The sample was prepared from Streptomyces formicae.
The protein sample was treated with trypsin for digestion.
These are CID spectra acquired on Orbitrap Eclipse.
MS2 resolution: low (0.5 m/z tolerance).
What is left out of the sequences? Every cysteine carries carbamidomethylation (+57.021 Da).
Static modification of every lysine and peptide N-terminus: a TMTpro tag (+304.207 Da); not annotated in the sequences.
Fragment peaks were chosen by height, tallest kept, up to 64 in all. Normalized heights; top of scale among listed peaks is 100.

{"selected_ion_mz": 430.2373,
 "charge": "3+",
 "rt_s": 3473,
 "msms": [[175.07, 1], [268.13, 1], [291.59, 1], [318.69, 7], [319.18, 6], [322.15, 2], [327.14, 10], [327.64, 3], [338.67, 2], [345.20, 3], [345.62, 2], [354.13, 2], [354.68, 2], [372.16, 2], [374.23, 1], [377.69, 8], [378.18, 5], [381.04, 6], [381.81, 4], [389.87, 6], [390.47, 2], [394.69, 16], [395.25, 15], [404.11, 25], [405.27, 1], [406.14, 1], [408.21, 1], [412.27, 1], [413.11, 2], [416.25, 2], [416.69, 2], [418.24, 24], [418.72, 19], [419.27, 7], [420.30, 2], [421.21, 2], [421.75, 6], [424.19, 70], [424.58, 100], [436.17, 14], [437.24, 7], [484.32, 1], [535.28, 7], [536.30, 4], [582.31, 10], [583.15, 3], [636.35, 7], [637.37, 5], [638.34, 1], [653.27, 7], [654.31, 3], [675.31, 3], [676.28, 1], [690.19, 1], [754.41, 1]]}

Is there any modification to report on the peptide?
None to report.

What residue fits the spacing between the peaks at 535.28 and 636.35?
Delta = 101.07; match: threonine (T) (residue mass 101.05).

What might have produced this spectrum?
- GGYATVNFR 0.99

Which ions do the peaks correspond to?
b4++	327.14
y6-H2O++	345.20
y6++	354.13
b5++	377.69
y3-H2O or b6-H2O++	418.24
precursor-H2O+++	424.58
y3 or y7++	436.17
y4	535.28
b3	582.31
b3 13C	583.15
y5	636.35
b4	653.27
b4 13C	654.31